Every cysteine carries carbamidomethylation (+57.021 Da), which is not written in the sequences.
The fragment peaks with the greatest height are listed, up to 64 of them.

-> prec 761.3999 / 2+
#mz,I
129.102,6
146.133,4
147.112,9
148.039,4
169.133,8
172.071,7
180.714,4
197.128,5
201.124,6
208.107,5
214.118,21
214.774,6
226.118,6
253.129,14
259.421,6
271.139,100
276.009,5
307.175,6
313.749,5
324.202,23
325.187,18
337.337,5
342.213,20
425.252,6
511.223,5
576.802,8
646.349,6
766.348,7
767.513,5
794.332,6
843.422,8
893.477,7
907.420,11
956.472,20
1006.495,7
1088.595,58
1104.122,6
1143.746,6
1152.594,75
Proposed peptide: VNGVPVTEM(ox)GYLVK (prob. 90%)
Modified residues: oxidation on M9; Precursor mass error: -3.7 ppm; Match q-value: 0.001
Ions assigned:
* 271.14 = b3
* 1152.59 = y10
* 1088.60 = y10-CH4SO
* 214.12 = b2
* 956.47 = y8
* 253.13 = b3-H2O
* 147.11 = y1
* 169.13 = internal VP-CO
* 576.80 = y10^2
* 172.07 = internal NG
* 129.10 = y1-H2O
* 201.12 = internal VT
* 197.13 = internal VP

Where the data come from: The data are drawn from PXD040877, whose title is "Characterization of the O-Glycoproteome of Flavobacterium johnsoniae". Derived from Flavobacterium johnsoniae UW101. Sample details: strain: UW101; extract: SDS-PAGE gel bands, trypsin digest. Proteolytic enzyme: trypsin. Data were collected on Orbitrap Fusion Lumos.